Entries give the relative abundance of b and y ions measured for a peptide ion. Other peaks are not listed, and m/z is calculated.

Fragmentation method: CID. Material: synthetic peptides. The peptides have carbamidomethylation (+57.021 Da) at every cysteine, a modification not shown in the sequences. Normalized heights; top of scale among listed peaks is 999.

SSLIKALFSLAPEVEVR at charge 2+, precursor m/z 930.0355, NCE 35
728.39 ... 999 [y6]
799.43 ... 759 [y7]
1146.62 ... 649 [y10]
999.55 ... 559 [y9]
1131.68 ... 460 [b11]
1330.74 ... 430 [y12]
729.92 ... 400 [y13 2+]
1259.70 ... 380 [y11]
912.51 ... 320 [y8]
1060.64 ... 280 [b10]
860.52 ... 260 [b8]
713.46 ... 240 [b7]
600.37 ... 190 [b6]
1458.83 ... 110 [y13]
947.56 ... 90 [b9]
401.24 ... 70 [b4]
502.30 ... 60 [y4]
786.46 ... 60 [y14 2+]
529.33 ... 40 [b5]
842.98 ... 40 [b16 2+]
1585.88 ... 40 [b15]
288.16 ... 30 [b3]
403.23 ... 30 [y3]
573.81 ... 30 [y10 2+]
1456.84 ... 30 [b14]
1685.00 ... 30 [y15]
274.19 ... 20 [y2]
631.34 ... 20 [y5]
886.52 ... 20 [y16 2+]
1357.77 ... 20 [b13]

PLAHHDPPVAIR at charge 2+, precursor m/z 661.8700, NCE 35
652.41 ... 999 [y6]
671.33 ... 330 [b6]
556.30 ... 120 [b5]
904.50 ... 90 [y8]
521.28 ... 70 [y9 2+]
767.44 ... 70 [y7]
419.24 ... 60 [b4]
768.38 ... 30 [b7]
1148.62 ... 30 [b11]
359.24 ... 20 [y3]
452.75 ... 20 [y8 2+]
574.81 ... 20 [b11 2+]
613.34 ... 20 [y11 2+]
964.50 ... 10 [b9]
1041.56 ... 10 [y9]

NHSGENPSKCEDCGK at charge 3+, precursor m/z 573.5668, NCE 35
734.30 ... 999 [y13 2+]
556.23 ... 579 [b10 2+]
364.16 ... 329 [y3]
690.78 ... 276 [y12 2+]
678.27 ... 250 [b12 2+]
252.11 ... 237 [b2]
768.27 ... 223 [y6]
540.73 ... 197 [y9 2+]
597.75 ... 158 [y10 2+]
639.25 ... 158 [b6]
525.21 ... 105 [b5]
479.19 ... 66 [y4]
896.36 ... 66 [y7]
384.64 ... 53 [y6 2+]
412.17 ... 53 [b8 2+]
736.30 ... 53 [b7]
823.33 ... 53 [b8]
339.14 ... 39 [b3]
448.68 ... 39 [y7 2+]
492.20 ... 39 [y8 2+]
662.27 ... 39 [y11 2+]
786.79 ... 39 [b14 2+]
802.83 ... 39 [y14 2+]
608.23 ... 26 [y5]
983.39 ... 26 [y8]
1080.44 ... 26 [y9]

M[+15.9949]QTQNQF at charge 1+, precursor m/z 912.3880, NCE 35
747.31 ... 999 [b6]
619.25 ... 360 [b5]
637.29 ... 350 [y5]
505.21 ... 190 [b4]
536.25 ... 190 [y4]
377.15 ... 60 [b3]
276.10 ... 50 [b2]
765.35 ... 50 [y6]
408.19 ... 20 [y3]

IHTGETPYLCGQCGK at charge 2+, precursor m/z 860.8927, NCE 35
1082.48 ... 999 [y9]
1470.64 ... 891 [y13]
804.35 ... 702 [y14 2+]
1183.52 ... 405 [y10]
1369.59 ... 405 [y12]
639.31 ... 324 [b6]
709.28 ... 324 [y6]
822.36 ... 297 [y7]
1012.51 ... 270 [b9]
538.26 ... 216 [b5]
251.15 ... 189 [b2]
549.24 ... 189 [y5]
352.20 ... 162 [b3]
736.36 ... 135 [b7]
1172.54 ... 135 [b10]
364.16 ... 108 [y3]
735.82 ... 108 [y13 2+]
899.43 ... 108 [b8]
1357.62 ... 81 [b12]
592.27 ... 54 [y10 2+]
656.79 ... 54 [y11 2+]
787.84 ... 54 [b14 2+]
985.42 ... 54 [y8]
1312.57 ... 54 [y11]
409.22 ... 27 [b4]
1517.65 ... 27 [b13]